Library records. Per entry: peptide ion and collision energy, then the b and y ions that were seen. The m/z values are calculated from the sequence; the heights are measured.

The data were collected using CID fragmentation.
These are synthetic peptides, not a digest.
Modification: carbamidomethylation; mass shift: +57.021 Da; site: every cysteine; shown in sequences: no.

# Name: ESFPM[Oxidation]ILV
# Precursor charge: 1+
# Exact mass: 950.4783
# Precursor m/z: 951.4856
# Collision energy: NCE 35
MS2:
461.203(10) (b4),588.343(100) (y5),608.238(5) (b5),721.323(42) (b6),735.411(22) (y6),822.443(1) (y7)
834.407(71) (b7)
$$$$

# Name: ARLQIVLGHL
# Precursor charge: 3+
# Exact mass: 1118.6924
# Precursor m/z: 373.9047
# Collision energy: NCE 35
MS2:
220.137(7) (y4++),235.148(3) (b4++),269.161(16) (y2),291.690(17) (b5++),326.182(34) (y3),341.230(78) (b3)
390.242(2) (y7++),397.766(56) (b7++),439.266(100) (y4),446.784(1) (y8++),469.288(16) (b4),494.806(2) (b9++)
538.335(27) (y5),582.372(31) (b5),651.419(3) (y6),681.441(6) (b6)
$$$$

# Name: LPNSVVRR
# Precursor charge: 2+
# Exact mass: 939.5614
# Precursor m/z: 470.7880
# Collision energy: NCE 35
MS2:
175.119(24) (y1),211.144(14) (b2),308.698(8) (y5++),325.187(4) (b3),331.220(4) (y2),365.720(22) (y6++)
383.732(3) (b7++),412.219(5) (b4),414.246(100) (y7++),430.288(13) (y3),511.287(3) (b5),529.357(5) (y4)
610.356(3) (b6),616.389(14) (y5),730.432(18) (y6),766.457(38) (b7),827.485(1) (y7)
$$$$

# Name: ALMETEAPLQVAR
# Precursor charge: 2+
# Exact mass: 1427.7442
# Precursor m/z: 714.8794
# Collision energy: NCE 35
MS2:
246.156(4) (y2),316.169(3) (b3),345.224(7) (y3),445.212(7) (b4),473.283(5) (y4),492.777(5) (y9++)
546.259(7) (b5),557.299(2) (y10++),586.367(5) (y5),622.819(21) (y11++),675.302(31) (b6),679.361(4) (y12++)
683.420(100) (y6),746.339(37) (b7),754.457(66) (y7),843.392(1) (b8),883.500(25) (y8),956.476(3) (b9)
984.547(26) (y9),1084.534(6) (b10),1113.590(11) (y10),1183.603(9) (b11),1244.630(1) (y11),1254.640(5) (b12)
$$$$

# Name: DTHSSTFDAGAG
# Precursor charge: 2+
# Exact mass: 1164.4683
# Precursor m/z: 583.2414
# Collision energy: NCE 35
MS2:
204.098(2) (y3),275.135(2) (y4),315.130(2) (b6++),390.162(2) (y5),481.696(2) (b9++),510.207(21) (b10++)
525.728(2) (y11++),528.205(14) (b5),537.230(43) (y6),545.725(100) (b11++),629.253(2) (b6),776.321(4) (b7)
891.348(6) (b8),962.385(11) (b9),1019.406(9) (b10)
$$$$

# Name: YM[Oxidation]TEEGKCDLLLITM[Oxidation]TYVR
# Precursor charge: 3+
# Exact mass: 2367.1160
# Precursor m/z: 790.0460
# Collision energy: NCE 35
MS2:
274.187(8) (y2),311.106(3) (b2),393.694(4) (y6++),412.154(3) (b3),437.251(15) (y3),450.236(5) (y7++)
506.778(5) (y8++),508.197(2) (b8++),538.298(21) (y4),541.196(4) (b4),563.320(4) (y9++),565.710(1) (b9++)
622.252(11) (b10++),670.239(29) (b5),677.376(3) (y11++),678.794(64) (b11++),685.334(35) (y5),727.260(8) (b6)
735.336(100) (b12++),757.391(7) (y12++),821.439(2) (y13++),842.402(39) (b14++),849.950(4) (y14++),855.355(8) (b7)
899.466(62) (y7),914.471(6) (y15++),915.920(20) (b15++),966.444(25) (b16++),978.992(3) (y16++),1012.550(26) (y8)
1015.386(3) (b8),1029.516(16) (y17++),1047.975(37) (b17++),1097.509(58) (b18++),1103.034(1) (y18++),1125.634(5) (y9)
1130.413(1) (b9),1243.497(8) (b10),1356.581(12) (b11),1469.665(7) (b12),1582.749(3) (b13)
$$$$

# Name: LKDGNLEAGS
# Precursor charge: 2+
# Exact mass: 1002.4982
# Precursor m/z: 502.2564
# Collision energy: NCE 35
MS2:
163.071(25) (y2),234.108(21) (y3),242.186(46) (b2),357.213(8) (b3),363.151(42) (y4),385.706(4) (b7++)
414.235(17) (b4),421.224(17) (b8++),449.735(96) (b9++),476.235(42) (y5),528.278(29) (b5),590.278(8) (y6)
641.362(75) (b6),647.299(4) (y7),762.326(83) (y8),770.404(96) (b7),841.441(100) (b8),890.421(8) (y9)
898.463(29) (b9)
$$$$

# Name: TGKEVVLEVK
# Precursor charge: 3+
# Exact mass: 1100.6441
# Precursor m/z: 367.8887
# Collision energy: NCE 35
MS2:
147.113(2) (y1),244.658(37) (y4++),246.181(16) (y2),258.145(4) (b5++),287.171(1) (b3),294.192(27) (y5++)
307.679(49) (b6++),375.224(11) (y3),416.214(2) (b4),428.742(7) (b8++),472.295(3) (y8++),488.308(100) (y4)
500.806(8) (y9++),515.282(28) (b5),587.376(8) (y5),614.351(17) (b6),727.435(1) (b7)
$$$$